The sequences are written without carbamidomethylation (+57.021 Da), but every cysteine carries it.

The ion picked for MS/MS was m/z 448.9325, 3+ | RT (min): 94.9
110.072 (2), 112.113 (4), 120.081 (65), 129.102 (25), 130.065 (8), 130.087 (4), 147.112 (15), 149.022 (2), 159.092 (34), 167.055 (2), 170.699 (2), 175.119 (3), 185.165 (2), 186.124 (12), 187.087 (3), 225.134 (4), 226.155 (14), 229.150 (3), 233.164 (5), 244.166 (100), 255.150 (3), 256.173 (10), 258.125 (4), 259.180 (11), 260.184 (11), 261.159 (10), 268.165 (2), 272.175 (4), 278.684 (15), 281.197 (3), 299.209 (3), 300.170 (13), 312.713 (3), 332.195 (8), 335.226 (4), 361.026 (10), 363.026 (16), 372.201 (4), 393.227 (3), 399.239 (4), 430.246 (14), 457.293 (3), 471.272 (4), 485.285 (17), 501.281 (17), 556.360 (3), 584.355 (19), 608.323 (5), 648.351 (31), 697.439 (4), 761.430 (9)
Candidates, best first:
  GKWLVLFAWPK (prob. 99%)
Modified residues: none
Calculated mass: 1343.7754 Da
Error: +0.2 ppm
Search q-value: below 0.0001
Source protein: Alkyl hydroperoxide reductase C (ahpC, Q1DC07)
Residues: 35-45
Species: Myxococcus xanthus
Observed mass: 1343.776 Da
Order not shown by the fragments: G1-K2
Annotated peaks: 120.081 -> imm(F); 129.102 -> y1-H2O; 130.087 -> y1-NH3; 147.112 -> y1; 159.092 -> imm(W); 186.124 -> b2; 226.155 -> y2-H2O; 233.164 -> LF-CO internal; 244.166 -> y2; 258.125 -> AW internal; 261.159 -> LF internal; 272.175 -> WL-CO internal; 300.170 -> WL internal; 332.195 -> LFA internal; 372.201 -> b3; 399.239 -> WLV internal; 430.246 -> y3; 457.293 -> a4; 485.285 -> b4; 501.281 -> y4; 556.360 -> a5; 584.355 -> b5; 648.351 -> y5; 697.439 -> b6; 761.430 -> y6

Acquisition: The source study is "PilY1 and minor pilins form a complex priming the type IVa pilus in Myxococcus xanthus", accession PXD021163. The sample was obtained from Myxococcus xanthus DK 1622. Digestion: trypsin. Analysis was carried out on Q Exactive.